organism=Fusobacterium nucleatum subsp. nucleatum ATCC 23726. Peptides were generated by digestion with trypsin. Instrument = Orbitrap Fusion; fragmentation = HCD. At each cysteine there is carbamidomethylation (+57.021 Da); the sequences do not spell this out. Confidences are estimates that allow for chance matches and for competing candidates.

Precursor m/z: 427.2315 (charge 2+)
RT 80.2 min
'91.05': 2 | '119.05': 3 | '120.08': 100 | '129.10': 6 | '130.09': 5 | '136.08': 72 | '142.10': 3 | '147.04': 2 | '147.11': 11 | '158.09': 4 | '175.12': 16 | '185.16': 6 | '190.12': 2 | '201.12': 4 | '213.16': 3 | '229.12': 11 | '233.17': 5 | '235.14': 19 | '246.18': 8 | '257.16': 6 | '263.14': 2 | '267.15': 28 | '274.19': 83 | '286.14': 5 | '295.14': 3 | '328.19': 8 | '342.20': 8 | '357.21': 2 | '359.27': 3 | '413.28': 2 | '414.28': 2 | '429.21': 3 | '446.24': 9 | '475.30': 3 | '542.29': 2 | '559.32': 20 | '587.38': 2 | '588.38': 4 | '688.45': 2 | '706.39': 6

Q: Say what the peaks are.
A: 120.08 imm. F | 158.09 y_1-NH3 | 175.12 y_1 | 257.16 y_2-NH3 | 267.15 a_2 | 274.19 y_2 | 286.14 int. IGD | 295.14 b_2 | 429.21 y_4-NH3 | 446.24 y_4 | 542.29 y_5-NH3 | 559.32 y_5 | 706.39 y_6

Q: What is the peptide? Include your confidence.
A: FFIGDVR, high

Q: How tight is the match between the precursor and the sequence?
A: Expected m/z 427.2320; deviation -1.1 ppm.

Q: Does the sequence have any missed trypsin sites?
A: No missed sites.

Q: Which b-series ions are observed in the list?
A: b2.